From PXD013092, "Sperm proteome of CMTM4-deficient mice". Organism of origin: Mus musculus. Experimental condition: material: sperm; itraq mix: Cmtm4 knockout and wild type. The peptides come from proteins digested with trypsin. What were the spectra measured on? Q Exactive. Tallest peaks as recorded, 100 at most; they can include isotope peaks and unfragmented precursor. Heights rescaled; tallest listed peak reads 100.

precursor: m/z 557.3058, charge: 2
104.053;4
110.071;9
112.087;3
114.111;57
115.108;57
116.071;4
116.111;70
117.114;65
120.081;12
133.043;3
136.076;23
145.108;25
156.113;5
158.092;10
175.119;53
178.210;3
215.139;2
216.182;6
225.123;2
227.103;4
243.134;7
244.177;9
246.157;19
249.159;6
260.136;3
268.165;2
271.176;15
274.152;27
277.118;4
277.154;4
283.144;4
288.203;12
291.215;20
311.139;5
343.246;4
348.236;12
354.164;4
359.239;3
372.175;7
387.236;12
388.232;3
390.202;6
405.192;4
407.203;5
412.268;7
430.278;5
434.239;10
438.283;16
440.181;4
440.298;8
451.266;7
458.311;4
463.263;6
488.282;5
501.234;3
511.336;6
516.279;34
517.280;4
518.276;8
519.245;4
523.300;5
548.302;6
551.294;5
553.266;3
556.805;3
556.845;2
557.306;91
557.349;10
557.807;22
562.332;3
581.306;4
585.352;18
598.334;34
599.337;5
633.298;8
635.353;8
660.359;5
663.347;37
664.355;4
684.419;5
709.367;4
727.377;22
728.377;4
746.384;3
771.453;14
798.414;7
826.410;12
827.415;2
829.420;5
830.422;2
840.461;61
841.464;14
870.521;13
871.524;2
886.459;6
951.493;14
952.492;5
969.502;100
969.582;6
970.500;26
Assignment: (+144.10)-ELEFYLR
Estimated confidence: 99%
PTMs: an iTRAQ 4-plex tag on the N-terminus
Formula: C50[13C]3H80N11[15N]O14
Calculated monoisotopic mass: 1112.5988 Da
Error: -1.6 ppm
Explained intensity: 67%
Backbone bonds with an ion: 6 of 6
Protein match: Small ribosomal subunit protein eS8 (Rps8, P62242)
Protein positions: 194-200
Neutral mass: 1112.597 Da
Residues the ladder does not order: none
Peak annotations: 112.087 imm R-NH3 | 114.111 reporter | 115.108 reporter | 116.111 reporter | 117.114 reporter | 120.081 imm F | 136.076 imm Y | 145.108 intact tag | 158.092 y1-NH3 | 175.119 y1 | 215.139 int LE-CO | 225.123 int LE-H2O | 243.134 int LE | 246.157 a1 | 249.159 int YL-CO | 271.176 y2-NH3 | 274.152 b1 | 277.118 int EF | 277.154 int YL | 283.144 int FY-CO | 288.203 y2 | 311.139 int FY | 359.239 a2 | 387.236 b2 | 390.202 int LEF | 434.239 y3-NH3 | 440.181 int EFY | 451.266 y3 | 488.282 a3 | 516.279 b3 | 517.280 b3 isotope | 548.302 p-H2O++ | 553.266 int LEFY | 557.306 p++ | 557.807 p++ isotope | 581.306 y4-NH3 | 598.334 y4 | 599.337 y4 isotope | 635.353 a4 | 663.347 b4 | 664.355 b4 isotope | 709.367 y5-H2O | 727.377 y5 | 728.377 y5 isotope | 798.414 a5 | 826.410 b5 | 827.415 b5 isotope | 840.461 y6 | 841.464 y6 isotope